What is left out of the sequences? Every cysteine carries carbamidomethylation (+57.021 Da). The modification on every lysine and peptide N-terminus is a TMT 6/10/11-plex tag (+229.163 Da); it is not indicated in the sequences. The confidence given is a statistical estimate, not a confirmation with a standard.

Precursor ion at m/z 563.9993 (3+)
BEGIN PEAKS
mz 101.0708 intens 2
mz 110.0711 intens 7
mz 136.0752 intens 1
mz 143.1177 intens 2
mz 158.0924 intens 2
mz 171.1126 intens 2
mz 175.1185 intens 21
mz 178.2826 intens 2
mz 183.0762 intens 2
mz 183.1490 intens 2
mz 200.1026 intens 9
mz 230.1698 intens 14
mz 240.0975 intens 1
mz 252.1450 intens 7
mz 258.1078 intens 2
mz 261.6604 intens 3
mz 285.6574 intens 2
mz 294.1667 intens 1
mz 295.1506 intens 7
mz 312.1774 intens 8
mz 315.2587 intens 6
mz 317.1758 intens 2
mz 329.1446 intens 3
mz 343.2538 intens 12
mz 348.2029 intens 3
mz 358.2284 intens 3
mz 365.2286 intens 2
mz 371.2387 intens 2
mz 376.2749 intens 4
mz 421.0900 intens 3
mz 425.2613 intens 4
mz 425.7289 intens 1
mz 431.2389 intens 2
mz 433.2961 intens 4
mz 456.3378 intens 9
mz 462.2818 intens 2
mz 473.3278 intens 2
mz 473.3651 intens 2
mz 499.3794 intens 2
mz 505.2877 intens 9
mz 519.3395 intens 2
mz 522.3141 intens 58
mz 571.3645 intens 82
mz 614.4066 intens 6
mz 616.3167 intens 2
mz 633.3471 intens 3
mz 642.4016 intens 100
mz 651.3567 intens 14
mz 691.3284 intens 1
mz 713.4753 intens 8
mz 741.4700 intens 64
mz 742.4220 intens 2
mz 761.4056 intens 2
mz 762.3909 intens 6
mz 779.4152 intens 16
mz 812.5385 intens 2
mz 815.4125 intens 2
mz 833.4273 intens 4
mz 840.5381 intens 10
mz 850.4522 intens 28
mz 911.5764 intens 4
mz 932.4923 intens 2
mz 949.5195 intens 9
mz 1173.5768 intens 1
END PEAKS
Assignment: ILDAVVAQEPLHR
Estimated probability: 0.99
Modified residues: only the fixed ones; Backbone bonds with an ion: 12 of 12; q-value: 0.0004; Measured neutral mass: 1688.976 Da; Order taken from the database: none
Interpreted peaks:
101.0708,imm. Q
110.0711,imm. H
143.1177,int(AV-CO)
158.0924,y1-NH3
171.1126,int(AV)
175.1185,y1
200.1026,int(AQ)
230.1698,intact tag
240.0975,int(QE-H2O)
258.1078,int(QE)
261.6604,y4++
294.1667,y2-H2O
295.1506,y2-NH3
312.1774,y2
315.2587,a1
317.1758,y5-H2O++
329.1446,int(AQE)
343.2538,b1
348.2029,int(PLH)
425.2613,y3
425.7289,y7++
456.3378,b2
505.2877,y4-NH3
522.3141,y4
571.3645,b3
614.4066,a4
633.3471,y5-H2O
642.4016,b4
651.3567,y5
713.4753,a5
741.4700,b5
761.4056,y6-H2O
762.3909,y6-NH3
779.4152,y6
812.5385,a6
833.4273,y7-NH3
840.5381,b6
850.4522,y7
911.5764,b7
932.4923,y8-NH3
949.5195,y8

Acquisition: The sample originates from Mus musculus. Ex vivo enhanced RNA interactome capture (eRIC) was used to define the RNA-bound proteomes of mouse brain, kidney and liver, comparing UV-crosslinked organ cryosections with non-crosslinked controls and with the total proteome input. Experimental condition: strain: C57BL/6J; genotype: wild type. Proteins were proteolysed with trypsin. What were the spectra measured on? Orbitrap Fusion Lumos.